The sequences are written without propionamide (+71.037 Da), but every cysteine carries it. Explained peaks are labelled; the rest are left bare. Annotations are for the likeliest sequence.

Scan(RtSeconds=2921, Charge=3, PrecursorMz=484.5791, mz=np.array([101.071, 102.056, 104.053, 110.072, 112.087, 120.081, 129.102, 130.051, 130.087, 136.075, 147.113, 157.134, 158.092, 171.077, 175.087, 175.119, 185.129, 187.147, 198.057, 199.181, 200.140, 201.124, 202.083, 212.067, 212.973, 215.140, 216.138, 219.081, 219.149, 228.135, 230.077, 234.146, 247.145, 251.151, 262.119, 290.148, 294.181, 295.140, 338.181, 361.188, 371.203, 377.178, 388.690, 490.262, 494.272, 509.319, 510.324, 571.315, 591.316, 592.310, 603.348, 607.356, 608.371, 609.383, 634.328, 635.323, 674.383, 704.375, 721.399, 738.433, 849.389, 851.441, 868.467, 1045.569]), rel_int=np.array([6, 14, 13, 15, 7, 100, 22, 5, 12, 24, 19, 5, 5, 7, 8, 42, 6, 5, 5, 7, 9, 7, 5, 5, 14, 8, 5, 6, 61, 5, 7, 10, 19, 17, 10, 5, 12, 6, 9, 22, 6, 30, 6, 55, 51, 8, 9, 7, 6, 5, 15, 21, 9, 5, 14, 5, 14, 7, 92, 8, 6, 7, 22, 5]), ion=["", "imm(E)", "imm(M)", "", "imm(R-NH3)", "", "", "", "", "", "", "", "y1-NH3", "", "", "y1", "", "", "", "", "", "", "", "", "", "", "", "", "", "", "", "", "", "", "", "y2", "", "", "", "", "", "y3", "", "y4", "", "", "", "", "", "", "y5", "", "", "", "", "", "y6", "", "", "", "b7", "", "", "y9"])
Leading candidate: MM[Oxidation]KELEALISDR
Est. probability: 55%
Close rivals: M[Oxidation]MKELEALISDR, probability 40%
Taxon: Bos taurus

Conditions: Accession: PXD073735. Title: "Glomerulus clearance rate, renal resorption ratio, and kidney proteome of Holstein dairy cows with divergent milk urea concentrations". Source species: Bos taurus. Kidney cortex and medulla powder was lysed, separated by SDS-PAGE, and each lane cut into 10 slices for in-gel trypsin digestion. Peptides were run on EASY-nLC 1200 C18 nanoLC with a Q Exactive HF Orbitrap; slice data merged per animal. Proteolysis: trypsin. The peptides were measured on Q Exactive HF.